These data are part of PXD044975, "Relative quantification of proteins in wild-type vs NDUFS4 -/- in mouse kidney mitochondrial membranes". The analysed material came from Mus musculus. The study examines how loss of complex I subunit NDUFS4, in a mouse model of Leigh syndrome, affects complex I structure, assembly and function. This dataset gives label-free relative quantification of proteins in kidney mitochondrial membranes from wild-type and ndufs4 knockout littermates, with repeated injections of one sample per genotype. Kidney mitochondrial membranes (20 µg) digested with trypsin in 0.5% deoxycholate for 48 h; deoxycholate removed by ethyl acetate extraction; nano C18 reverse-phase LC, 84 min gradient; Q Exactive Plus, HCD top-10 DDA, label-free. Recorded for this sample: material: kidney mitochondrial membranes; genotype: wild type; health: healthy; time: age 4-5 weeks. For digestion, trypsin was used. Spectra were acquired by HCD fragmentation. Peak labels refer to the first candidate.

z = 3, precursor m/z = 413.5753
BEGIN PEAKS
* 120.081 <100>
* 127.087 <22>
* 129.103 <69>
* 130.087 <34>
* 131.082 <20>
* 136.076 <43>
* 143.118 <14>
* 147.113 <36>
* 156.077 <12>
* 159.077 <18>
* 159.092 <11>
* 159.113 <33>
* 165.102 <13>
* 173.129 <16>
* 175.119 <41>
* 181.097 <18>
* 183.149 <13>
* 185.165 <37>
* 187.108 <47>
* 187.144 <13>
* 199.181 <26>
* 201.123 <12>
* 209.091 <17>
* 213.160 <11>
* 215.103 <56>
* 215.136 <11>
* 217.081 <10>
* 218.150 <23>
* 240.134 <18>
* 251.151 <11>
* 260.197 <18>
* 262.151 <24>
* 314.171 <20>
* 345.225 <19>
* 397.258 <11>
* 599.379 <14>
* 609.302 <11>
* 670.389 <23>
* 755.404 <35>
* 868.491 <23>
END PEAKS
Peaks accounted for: [(147.113, "y1"), (260.197, "y2"), (397.258, "y3"), (755.404, "y6"), (868.491, "y7"), (159.077, "b2"), (129.103, "y1-18"), (130.087, "y1-17"), (240.134, "b3-18"), (131.082, "a2")]
Suggested sequence: ASVILTQEHLK
Certainty: 0.99
Modified residues: none | Chemical formula: C55H95N15O17 | Error: +0.8 ppm | Intensity explained: 28% | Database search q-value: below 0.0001 | Taxon: Mus musculus | Measured neutral mass: 1237.704 Da | Order not shown by the fragments: A1-S2, V3-I4, T6-E8